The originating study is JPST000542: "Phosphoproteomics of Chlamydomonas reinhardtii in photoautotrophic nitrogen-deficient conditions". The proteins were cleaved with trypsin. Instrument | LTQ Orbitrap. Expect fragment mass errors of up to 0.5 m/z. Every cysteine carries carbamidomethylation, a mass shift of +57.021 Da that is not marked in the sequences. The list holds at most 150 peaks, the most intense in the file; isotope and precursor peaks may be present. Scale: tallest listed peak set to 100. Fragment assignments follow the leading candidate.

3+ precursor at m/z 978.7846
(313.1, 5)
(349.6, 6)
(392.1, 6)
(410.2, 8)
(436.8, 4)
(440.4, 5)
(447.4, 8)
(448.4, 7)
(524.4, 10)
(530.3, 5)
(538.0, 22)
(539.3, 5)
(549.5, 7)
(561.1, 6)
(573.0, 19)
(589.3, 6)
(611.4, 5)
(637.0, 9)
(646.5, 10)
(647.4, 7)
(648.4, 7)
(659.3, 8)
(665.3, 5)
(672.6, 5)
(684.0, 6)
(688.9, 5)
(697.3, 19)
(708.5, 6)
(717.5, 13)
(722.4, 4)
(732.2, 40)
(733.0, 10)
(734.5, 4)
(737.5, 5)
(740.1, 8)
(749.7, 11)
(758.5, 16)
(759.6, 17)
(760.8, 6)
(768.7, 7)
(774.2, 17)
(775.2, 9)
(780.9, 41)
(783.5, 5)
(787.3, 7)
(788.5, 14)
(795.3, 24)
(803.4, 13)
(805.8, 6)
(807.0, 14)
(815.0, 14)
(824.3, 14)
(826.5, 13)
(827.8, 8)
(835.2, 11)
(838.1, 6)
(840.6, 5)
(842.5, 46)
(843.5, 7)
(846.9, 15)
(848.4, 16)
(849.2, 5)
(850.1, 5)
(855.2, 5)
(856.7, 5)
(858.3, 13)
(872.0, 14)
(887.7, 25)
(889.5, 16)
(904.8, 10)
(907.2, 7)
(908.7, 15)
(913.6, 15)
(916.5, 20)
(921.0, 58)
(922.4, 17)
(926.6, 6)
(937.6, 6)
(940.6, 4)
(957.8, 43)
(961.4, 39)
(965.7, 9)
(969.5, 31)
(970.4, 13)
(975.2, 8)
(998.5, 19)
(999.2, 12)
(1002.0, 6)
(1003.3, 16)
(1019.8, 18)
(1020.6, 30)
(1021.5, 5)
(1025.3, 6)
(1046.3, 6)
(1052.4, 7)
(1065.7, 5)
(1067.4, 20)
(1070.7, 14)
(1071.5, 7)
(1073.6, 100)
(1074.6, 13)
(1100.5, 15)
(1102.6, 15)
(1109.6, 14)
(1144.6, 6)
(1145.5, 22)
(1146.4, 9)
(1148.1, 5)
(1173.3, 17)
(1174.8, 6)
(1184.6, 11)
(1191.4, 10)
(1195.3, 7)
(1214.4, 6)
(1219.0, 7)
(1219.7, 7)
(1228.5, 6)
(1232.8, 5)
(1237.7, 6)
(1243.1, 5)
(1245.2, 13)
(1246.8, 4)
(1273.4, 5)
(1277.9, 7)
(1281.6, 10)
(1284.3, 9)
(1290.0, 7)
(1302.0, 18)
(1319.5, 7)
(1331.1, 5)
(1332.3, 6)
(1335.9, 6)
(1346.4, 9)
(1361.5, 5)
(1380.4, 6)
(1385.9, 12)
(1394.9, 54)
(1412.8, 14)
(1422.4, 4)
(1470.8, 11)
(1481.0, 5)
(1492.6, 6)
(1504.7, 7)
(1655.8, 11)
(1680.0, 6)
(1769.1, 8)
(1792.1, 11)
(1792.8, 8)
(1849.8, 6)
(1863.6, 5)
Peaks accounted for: 447.4 -> y4 | 573.0 -> y13++ | 589.3 -> y6 | 637.0 -> y15++ | 646.5 -> y7 | 697.3 -> b8-H3PO4 | 717.5 -> y8 | 788.5 -> y9 | 795.3 -> b8 | 803.4 -> b18++ | 846.9 -> b21-H3PO4++ | 889.5 -> y10 | 922.4 -> b11-H3PO4 or b22-H2O++ | 957.8 -> y23++ | 1020.6 -> b11 | 1021.5 -> b11 iso1 | 1070.7 -> y26++ | 1073.6 -> y12 | 1074.6 -> y12 iso1 | 1109.6 -> b26++ | 1144.6 -> y13 | 1145.5 -> b27++ | 1302.0 -> b32++ | 1385.9 -> b33-H2O++ | 1394.9 -> b33++
Possible sequences: {"LS[Phospho]VGPGGM[Oxidation]PGAPGSSVSAGGAAPSTAAGAAGGWK": "90%"}
PTMs: phosphorylation on S2 and oxidation on M8 | Theoretical neutral mass: 2933.3379 Da | Cleavages seen: 14 of 33 | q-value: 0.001 | Order not shown by the fragments: L1-M8, P9-A11, P12-A18, G20-A21, P23-S24